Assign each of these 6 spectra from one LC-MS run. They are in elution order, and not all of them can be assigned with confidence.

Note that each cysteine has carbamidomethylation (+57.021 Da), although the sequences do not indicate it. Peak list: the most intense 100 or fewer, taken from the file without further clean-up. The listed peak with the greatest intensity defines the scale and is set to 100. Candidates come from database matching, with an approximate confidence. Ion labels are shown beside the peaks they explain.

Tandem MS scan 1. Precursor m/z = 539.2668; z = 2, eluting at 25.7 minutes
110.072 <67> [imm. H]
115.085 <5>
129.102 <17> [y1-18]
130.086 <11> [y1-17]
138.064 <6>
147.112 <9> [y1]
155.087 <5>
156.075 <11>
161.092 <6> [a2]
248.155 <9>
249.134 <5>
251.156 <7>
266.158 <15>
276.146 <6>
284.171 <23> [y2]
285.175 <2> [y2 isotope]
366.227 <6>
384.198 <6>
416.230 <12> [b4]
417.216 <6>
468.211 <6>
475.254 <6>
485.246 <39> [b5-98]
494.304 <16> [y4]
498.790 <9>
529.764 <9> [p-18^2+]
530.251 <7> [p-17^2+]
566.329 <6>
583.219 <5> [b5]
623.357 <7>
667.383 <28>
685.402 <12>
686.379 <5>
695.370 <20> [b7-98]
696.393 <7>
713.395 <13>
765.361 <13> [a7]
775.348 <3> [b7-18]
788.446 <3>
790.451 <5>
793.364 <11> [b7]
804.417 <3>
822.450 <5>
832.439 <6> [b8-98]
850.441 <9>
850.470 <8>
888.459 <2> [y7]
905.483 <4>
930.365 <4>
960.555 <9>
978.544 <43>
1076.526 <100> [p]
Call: TSARS(ph)PLHK at M+1, probability 95%
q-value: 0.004

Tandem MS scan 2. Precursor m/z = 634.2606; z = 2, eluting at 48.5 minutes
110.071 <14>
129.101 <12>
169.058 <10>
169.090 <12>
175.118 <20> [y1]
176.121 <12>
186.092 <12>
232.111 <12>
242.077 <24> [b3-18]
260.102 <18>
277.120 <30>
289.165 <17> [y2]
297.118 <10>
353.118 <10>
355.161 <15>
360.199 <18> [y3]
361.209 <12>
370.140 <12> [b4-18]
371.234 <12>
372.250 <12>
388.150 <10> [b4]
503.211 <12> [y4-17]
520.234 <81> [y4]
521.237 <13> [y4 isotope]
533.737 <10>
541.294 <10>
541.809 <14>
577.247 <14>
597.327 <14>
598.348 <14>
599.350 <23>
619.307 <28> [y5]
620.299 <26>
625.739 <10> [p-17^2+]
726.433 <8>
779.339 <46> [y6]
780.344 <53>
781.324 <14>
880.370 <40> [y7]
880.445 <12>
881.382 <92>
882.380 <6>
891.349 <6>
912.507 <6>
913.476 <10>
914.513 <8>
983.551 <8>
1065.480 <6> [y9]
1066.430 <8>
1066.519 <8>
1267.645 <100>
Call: N(deam)SGQTCVCANR, probability 99%

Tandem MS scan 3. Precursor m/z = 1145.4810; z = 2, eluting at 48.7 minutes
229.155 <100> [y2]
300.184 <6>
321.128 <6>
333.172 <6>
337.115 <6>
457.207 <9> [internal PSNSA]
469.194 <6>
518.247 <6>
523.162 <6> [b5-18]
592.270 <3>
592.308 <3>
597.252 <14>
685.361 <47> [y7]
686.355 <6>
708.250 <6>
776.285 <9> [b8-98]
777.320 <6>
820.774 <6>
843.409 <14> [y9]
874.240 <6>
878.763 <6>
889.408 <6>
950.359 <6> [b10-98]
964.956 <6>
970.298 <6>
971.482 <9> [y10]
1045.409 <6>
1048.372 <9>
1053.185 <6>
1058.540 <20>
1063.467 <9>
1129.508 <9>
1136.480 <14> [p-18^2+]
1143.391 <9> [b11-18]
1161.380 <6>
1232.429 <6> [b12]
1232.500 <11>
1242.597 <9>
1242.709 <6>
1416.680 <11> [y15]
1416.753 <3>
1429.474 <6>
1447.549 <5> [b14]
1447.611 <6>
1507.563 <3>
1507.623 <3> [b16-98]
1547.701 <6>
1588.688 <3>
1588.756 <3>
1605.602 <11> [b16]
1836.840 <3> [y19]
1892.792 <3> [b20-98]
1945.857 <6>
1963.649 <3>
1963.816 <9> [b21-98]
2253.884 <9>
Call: NAS(ph)TSSDMSSLASQGTPSNSAPL, probability 25%; NASTSS(ph)DMSSLASQGTPSNSAPL, probability 20%; NASTS(ph)SDMSSLASQGTPSNSAPL, probability 20%; NASTSSDMS(ph)SLASQGTPSNSAPL, probability 10%
The doubt is over which residue is modified.

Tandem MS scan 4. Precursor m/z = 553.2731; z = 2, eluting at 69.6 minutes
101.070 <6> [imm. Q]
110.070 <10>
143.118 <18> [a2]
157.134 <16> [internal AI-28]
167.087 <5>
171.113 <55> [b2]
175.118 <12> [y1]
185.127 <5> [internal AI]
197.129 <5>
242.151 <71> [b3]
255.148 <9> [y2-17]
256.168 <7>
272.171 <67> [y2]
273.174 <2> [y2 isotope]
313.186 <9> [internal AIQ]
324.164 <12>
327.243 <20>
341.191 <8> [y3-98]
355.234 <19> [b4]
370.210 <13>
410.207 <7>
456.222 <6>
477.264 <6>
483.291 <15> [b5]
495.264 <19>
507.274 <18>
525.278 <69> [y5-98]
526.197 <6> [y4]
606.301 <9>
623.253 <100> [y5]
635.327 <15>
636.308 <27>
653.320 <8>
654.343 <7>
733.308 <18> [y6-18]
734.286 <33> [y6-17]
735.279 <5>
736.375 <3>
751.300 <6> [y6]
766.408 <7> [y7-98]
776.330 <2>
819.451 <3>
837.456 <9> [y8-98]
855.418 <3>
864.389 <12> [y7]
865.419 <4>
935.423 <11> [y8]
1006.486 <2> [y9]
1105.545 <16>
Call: VAAIQPSS(ph)PR, probability 98%

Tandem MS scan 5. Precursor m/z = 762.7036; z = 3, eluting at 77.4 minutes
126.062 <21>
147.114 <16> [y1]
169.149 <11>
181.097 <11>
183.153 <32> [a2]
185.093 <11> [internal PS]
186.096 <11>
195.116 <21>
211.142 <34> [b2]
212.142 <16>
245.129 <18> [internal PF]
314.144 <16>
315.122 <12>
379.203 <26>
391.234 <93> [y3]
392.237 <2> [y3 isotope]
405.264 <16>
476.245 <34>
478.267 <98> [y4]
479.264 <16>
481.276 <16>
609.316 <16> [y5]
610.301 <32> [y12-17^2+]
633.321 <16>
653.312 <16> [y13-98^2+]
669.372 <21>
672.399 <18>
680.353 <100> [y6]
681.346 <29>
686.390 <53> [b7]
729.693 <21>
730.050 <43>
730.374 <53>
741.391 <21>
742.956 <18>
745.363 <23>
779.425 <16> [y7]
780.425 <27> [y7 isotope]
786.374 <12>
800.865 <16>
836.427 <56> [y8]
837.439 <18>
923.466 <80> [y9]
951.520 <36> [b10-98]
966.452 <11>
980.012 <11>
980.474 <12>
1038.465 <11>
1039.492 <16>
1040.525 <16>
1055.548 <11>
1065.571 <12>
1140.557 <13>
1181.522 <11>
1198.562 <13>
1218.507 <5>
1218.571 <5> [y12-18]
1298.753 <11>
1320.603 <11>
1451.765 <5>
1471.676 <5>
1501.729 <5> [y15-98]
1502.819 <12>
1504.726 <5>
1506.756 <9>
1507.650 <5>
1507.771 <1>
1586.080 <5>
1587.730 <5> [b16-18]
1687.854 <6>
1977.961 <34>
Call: LPPPPPSPVS(ph)PTDSGVAMSPFK at M+1, probability 95%
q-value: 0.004

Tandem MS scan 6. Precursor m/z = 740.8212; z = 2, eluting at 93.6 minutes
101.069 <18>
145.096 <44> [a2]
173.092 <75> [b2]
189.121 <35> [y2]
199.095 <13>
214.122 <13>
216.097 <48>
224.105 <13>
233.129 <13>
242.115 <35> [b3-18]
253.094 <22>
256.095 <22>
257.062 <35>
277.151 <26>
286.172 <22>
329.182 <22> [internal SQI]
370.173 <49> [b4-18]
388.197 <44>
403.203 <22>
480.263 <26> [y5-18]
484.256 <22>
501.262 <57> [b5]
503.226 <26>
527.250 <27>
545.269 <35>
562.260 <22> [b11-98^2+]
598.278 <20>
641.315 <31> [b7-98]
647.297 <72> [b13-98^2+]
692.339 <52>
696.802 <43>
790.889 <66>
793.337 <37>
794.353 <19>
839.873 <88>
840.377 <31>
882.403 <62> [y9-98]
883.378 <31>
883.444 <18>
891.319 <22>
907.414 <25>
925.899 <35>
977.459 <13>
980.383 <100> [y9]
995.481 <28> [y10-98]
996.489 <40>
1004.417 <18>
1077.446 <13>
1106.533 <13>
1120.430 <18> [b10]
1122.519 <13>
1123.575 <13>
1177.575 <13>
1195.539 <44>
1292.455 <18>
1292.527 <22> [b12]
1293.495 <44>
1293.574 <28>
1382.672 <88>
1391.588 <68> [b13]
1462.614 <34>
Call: ATSQIS(ph)AEDHTAVA, probability 85%; ATSQISAEDHT(ph)AVA, probability 10%
The doubt is over which residue is modified.
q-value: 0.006

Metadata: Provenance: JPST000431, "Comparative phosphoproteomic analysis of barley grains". The study asks how abscisic acid signalling through protein phosphorylation changes during after-ripening, when barley seed dormancy is lost. Phosphoproteomes of embryos from barley grains were compared. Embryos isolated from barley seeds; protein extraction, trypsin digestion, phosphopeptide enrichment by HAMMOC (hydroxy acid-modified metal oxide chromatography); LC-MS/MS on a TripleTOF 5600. Conditions of this sample: organism: Hordeum vulgare; material: seed embryo; extract: phosphopeptide enrichment (HAMMOC). The digesting enzyme was trypsin. These spectra were measured on TripleTOF 5600.